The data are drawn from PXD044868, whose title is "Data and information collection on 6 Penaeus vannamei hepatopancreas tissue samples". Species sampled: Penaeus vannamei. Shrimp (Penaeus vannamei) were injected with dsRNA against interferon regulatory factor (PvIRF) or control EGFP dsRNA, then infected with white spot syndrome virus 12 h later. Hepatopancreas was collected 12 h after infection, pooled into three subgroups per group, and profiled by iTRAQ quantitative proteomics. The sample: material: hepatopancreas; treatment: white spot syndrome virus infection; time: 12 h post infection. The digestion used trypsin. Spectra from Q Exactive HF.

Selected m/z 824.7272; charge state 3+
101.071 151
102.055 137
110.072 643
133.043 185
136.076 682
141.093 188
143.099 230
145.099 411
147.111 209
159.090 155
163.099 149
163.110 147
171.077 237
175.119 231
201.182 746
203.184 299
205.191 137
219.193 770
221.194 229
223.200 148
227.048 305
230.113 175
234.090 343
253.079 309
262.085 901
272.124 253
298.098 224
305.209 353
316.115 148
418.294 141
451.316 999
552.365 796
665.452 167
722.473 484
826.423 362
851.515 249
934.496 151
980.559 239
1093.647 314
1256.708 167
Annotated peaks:
m/z 451.316: y1
m/z 552.365: y2
m/z 665.452: y3
m/z 722.473: y4
m/z 851.515: y5
m/z 980.559: y6
m/z 1093.647: y7
m/z 1256.708: y8
m/z 262.085: b2
m/z 234.090: a2
m/z 230.113: int TQ
m/z 298.098: int C[Carbamidomethyl]H
m/z 316.115: int DAE
m/z 101.071: immonium Q
m/z 102.055: immonium E
m/z 110.072: immonium H
m/z 133.043: immonium C(cam)
m/z 136.076: immonium Y
Interpretation: TC[Carbamidomethyl]TQDAEIC[Carbamidomethyl]HYLEEGLTK[iTRAQ8plex]
Confidence in the match: very high
Calculated mass: 2471.1615 Da
Precursor mass error: -0.7 ppm
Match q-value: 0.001
Source protein: Putative ferritin light-chain subunit (C7M84_023354, A0A3R7MQT1)
Protein's organism: Penaeus vannamei
Measured neutral mass: 2471.160 Da
Order not fixed by the main ion series: T1-C2, T3-H10